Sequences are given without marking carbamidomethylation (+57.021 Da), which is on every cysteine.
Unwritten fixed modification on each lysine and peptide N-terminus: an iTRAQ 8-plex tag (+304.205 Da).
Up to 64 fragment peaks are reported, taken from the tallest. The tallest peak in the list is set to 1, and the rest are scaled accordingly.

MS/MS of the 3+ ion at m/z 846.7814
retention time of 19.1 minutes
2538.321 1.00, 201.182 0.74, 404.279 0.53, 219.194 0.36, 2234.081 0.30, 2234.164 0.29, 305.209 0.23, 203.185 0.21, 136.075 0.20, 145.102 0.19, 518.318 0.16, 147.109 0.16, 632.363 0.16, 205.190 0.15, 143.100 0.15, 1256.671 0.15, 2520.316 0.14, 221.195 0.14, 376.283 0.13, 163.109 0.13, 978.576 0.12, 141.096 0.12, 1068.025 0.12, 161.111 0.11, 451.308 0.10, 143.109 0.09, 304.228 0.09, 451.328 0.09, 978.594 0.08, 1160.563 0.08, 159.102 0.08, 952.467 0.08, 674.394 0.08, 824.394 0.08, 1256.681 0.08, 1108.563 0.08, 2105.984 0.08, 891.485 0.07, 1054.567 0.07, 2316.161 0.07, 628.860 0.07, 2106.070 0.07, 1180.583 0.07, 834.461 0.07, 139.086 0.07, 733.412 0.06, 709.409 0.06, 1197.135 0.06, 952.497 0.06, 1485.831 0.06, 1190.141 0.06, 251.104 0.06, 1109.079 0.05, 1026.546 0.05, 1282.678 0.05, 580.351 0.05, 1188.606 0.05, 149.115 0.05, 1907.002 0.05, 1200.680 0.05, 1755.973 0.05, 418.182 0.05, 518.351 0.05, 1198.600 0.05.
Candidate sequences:
* VNNTTGYIDYDRLEEK, probability 99%
Mods: only the fixed ones | Theoretical neutral mass: 2537.3223 Da | Explained intensity: 35%
Peaks accounted for:
p 2538.321
b1 404.279
Y immonium 136.075
b2 518.318
b3 632.363
a1 376.283
y15++ 1068.025
y5 978.594
y7 1256.681
b6 891.485
b7 1054.567
b5 834.461
b4 733.412
y3 709.409
a7 1026.546
b9 1282.678
y2 580.351
y13 1907.002

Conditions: The origin of the sample is Arachis hypogaea. Sample conditions: run type: fraction series; material: shell; extract: high-pH reversed-phase peptide fraction; itraq channels: mixed treatment conditions. The peptides result from digestion with trypsin. Note that the instrument was TripleTOF 5600.